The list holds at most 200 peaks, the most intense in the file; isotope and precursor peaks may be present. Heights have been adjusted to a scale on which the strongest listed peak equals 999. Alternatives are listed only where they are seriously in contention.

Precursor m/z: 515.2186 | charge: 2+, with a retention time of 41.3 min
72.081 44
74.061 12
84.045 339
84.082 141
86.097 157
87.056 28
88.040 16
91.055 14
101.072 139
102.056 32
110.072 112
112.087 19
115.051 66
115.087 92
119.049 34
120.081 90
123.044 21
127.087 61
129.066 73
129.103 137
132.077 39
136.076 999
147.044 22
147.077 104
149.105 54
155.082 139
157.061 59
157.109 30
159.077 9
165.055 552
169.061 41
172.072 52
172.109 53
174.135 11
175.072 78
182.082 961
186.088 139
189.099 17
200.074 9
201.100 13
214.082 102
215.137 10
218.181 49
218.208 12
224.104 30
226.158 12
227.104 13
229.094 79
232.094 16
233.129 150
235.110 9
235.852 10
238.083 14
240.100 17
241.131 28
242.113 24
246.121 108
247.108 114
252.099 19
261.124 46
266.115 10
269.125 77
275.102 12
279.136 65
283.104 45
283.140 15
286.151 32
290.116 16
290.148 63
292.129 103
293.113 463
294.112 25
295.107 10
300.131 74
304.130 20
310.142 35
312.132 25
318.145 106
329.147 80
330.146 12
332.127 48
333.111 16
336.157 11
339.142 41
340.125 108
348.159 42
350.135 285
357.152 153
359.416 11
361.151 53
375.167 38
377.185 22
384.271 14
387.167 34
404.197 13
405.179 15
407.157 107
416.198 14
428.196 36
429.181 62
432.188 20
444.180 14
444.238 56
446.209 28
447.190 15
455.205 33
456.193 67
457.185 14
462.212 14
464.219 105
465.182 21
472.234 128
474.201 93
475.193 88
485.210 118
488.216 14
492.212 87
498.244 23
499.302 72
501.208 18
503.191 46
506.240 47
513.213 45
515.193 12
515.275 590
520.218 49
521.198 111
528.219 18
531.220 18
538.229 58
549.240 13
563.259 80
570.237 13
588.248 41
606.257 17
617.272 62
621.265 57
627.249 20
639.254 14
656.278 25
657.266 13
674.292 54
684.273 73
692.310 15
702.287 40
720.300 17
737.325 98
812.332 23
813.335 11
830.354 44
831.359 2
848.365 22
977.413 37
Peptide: SSGPYGGGGQY (prob. 98%)
Mods: none
Calculated monoisotopic mass: 1028.4199 Da
Mass error: +2.6 ppm
Explained intensity: 46%
Bonds covered: 8 of 10
Order not shown by the fragments: none
Explained peaks:
ion	m/z
immonium Q-NH3	84.05
immonium Q	101.07
immonium Y	136.08
a2	147.08
b2-H2O	157.06
int GGG	172.07
b2	175.07
y1	182.08
b3-H2O	214.08
int SGP-H2O	224.10
int GGGG	229.09
b3	232.09
int SGP	242.11
y2-H2O	292.13
y2-NH3	293.11
int GGGQ	300.13
y2	310.14
int GPY	318.15
b4	329.15
b4 isotope	330.15
y3-NH3	350.14
int GPYG	375.17
int SGPY	405.18
y4-NH3	407.16
int PYGGG	432.19
a5	464.22
b5-H2O	474.20
b5	492.21
y6-NH3	521.20
b6-H2O	531.22
y6	538.23
b6	549.24
b7-H2O	588.25
b7	606.26
y7-NH3	684.27
b9-H2O	702.29
b9	720.30
b10-H2O	830.35
b10-H2O isotope	831.36
b10	848.37

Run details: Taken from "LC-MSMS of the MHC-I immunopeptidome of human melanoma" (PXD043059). The sample under study is from Homo sapiens. Conditions of this sample: extract: MHC class I immunoprecipitated peptides. Digestion enzyme: none used. Run on orbitrap.